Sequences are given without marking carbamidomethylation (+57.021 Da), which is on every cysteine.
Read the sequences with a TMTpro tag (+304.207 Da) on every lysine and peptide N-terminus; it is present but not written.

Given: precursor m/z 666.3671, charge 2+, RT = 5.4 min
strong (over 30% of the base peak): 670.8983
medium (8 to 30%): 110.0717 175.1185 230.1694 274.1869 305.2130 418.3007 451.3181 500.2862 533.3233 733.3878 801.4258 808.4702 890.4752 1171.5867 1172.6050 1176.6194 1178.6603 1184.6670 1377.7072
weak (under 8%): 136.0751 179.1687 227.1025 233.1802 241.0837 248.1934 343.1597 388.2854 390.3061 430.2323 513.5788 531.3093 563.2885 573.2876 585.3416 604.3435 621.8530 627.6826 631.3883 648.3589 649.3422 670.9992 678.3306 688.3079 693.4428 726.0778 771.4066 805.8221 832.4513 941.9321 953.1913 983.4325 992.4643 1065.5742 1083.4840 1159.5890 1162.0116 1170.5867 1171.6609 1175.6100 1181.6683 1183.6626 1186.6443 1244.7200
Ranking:
  PEMAVPEVR (confidence 0.70)
  something else (confidence 0.30)
Matched peaks: 175.12: y1, 274.19: y2, 305.21: cleaved tag, 500.29: y4, 531.31: b2, 733.39: b4, 801.43: y7, 832.45: b5

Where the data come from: Organism of origin: Homo sapiens. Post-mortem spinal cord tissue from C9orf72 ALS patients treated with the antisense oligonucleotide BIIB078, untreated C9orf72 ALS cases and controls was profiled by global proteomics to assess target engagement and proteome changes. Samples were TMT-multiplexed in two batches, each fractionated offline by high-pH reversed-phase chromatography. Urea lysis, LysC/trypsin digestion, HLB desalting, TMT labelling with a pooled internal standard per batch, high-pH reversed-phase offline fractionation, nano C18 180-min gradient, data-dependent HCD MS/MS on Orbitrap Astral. The digest was prepared with trypsin. Data were collected with HCD fragmentation on Orbitrap Astral.